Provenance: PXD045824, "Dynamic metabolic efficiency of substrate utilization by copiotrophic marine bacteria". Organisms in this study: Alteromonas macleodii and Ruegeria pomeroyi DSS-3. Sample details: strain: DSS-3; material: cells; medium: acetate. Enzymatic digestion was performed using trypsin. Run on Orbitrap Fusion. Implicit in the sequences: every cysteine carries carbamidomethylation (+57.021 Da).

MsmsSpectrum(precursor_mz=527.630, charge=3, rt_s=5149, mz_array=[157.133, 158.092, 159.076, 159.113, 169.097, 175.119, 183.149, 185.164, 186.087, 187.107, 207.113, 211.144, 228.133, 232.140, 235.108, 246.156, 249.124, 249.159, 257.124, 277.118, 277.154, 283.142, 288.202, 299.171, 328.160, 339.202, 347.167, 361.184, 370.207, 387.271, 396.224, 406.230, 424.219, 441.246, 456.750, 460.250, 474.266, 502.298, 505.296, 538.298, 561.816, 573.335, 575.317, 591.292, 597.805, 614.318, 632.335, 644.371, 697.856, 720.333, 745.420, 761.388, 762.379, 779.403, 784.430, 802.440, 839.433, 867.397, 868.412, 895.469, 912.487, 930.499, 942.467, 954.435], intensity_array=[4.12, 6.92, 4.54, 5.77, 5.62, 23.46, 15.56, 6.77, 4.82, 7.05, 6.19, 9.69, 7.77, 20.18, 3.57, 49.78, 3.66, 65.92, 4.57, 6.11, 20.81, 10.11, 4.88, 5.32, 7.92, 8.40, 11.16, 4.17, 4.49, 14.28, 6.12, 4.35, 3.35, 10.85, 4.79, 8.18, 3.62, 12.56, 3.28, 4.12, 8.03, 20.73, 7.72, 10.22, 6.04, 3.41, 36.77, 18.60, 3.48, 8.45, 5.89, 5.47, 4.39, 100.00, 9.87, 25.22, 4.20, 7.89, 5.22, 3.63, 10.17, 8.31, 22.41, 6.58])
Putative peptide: AAINAPIQGTAADVIR
Chance of being right: 99%
Calculated monoisotopic mass: 1579.8682 Da
Bonds covered: 12 of 15
Protein: DNA polymerase I (polA, Q5LLS7)
Protein positions: 845-860
Protein's organism: Ruegeria pomeroyi
Measured neutral mass: 1579.868 Da
Marked peaks: y1-NH3+ at 158.092; y1+ at 175.119; y2+ at 288.202; internal AIN at 299.171; internal PIQ at 339.202; b4+ at 370.207; y3+ at 387.271; internal INAP at 396.224; b5-NH3+ at 424.219; b5+ at 441.246; y9-H2O++ at 456.750; y4+ at 502.298; b6+ at 538.298; y11-H2O++ at 561.816; y5+ at 573.335; y6+ at 644.371; y7+ at 745.420; y8-H2O+ at 784.430; y8+ at 802.440; y9-H2O+ at 912.487; y9+ at 930.499
Likely interfering peptide: VSFEMLDGR, charge 2, m/z 527.25; its peaks: b2+ at 187.107; y2+ at 232.140; y3+ at 347.167; y4+ at 460.250; y5+ at 591.292; y6+ at 720.333; y7+ at 867.397; y8+ at 954.435